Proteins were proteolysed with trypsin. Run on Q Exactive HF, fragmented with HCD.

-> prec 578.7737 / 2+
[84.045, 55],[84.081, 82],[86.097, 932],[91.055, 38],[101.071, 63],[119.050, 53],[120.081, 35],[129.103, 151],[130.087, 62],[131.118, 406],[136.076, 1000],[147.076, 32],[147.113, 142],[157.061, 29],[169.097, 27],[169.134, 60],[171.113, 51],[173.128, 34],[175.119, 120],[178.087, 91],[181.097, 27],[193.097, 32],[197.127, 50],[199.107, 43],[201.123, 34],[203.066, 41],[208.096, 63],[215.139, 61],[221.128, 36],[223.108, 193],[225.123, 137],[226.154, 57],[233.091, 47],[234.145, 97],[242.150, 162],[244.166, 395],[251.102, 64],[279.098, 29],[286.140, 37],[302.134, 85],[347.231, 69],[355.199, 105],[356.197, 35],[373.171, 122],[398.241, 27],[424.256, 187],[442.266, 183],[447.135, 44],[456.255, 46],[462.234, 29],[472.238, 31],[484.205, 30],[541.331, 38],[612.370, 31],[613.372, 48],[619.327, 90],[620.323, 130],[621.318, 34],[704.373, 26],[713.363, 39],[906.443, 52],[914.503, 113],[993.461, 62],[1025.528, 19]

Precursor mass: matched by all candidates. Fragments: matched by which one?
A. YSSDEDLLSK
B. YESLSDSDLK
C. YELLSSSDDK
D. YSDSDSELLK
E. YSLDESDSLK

Final answer: A, YSSDEDLLSK. Matched b and y ions per candidate: 7 for A, 2 for B, 2 for C, 5 for D and 5 for E.

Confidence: confident
Fragment ions:
y1	147.113
y2	234.145
y3	347.231
y6	704.373
y8	906.443
y9	993.461
b2	251.102
y1-H2O	129.103
y1-NH3	130.087
b2-H2O	233.091
a2	223.108
internal-LS-CO	173.128
internal-LS	201.123
internal-SD	203.066
internal-SDED	447.135
imm E-H2O	84.045
imm K-NH3	84.081
imm L/I	86.097
imm Y	136.076